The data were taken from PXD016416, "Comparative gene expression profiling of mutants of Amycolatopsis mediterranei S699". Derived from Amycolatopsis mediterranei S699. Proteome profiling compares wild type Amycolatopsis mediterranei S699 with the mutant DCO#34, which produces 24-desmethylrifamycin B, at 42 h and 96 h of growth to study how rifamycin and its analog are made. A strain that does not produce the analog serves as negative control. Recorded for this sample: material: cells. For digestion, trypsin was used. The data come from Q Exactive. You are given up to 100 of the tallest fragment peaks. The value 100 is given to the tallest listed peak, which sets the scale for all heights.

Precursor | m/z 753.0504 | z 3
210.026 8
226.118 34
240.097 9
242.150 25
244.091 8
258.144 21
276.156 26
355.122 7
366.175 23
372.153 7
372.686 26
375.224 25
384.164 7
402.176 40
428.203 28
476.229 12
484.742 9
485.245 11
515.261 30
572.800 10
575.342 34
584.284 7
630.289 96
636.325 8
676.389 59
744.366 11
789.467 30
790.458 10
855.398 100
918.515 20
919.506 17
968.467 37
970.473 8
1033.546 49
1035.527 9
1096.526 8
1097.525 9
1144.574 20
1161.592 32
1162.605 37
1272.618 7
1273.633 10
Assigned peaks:
855.398	b7
630.289	b5
676.389	y6
1033.546	y9
402.176	b3
968.467	b8
1162.605	y10+i
575.342	y5
226.118	internal PQ
1161.592	y10
789.467	y7
515.261	b4
428.203	b7^2
276.156	y2
242.150	internal QL
375.224	y3
366.175	internal HID
258.144	y2-H2O
1144.574	y10-NH3
918.515	y8
476.229	b8-NH3^2
572.800	y10-NH3^2
1097.525	b9+i
484.742	b8^2
636.325	y11-H2O^2
244.091	internal QD
1096.526	b9
372.153	internal QQD
384.164	b3-H2O
1272.618	y11-NH3
Call: YTHIDPQLQQDELTSLVEK
Chance of being right: 99%
Mods: none
Formula: C99H157N25O35
Theoretical neutral mass: 2256.1274 Da
Precursor mass error: +0.9 ppm
Matched intensity: 86%
Cleavages seen: 13 of 18
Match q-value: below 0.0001
Protein match: dCTP deaminase, dUMP-forming (dcd, A0A9R0P7Q9)
Measured neutral mass: 2256.129 Da